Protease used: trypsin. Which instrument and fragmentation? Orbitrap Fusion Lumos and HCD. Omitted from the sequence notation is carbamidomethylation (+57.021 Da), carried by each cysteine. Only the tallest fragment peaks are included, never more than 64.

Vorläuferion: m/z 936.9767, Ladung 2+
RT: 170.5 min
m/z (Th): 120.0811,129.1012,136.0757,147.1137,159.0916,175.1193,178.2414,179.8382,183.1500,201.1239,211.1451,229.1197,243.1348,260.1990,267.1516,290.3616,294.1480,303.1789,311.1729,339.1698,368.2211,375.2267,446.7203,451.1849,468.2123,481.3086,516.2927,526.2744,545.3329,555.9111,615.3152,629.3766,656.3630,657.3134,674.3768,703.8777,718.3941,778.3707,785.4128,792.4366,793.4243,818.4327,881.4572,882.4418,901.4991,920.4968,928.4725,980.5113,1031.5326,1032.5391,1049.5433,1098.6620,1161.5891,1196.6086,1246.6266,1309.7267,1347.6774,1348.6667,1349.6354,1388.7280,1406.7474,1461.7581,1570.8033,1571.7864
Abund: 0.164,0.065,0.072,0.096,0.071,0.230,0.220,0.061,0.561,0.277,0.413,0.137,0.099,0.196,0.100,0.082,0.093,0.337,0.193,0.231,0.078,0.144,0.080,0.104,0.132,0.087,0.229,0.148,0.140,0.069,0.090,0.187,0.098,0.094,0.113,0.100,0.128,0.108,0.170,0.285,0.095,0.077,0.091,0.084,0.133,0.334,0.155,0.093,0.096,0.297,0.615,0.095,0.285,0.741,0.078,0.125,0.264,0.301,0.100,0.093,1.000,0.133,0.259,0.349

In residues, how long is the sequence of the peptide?
A total of 16 residues.

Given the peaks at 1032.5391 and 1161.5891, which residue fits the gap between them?
Subtraction gives 129.0500, which matches the residue mass of glutamate (E) (129.0426).

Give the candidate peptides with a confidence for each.
1. DLSPLWEMVQEGIDLK	0.99

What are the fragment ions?
147.1137,y1
260.1990,y2
375.2267,y3
545.3329,y5
674.3768,y6
901.4991,y8
1032.5391,y9
1161.5891,y10
1347.6774,y11
229.1197,b2
656.3630,y6-18
785.4128,y7-17
201.1239,a2
928.4725,precursor-17(2+)
657.3134,int. PLWEM
159.0916,Imm-W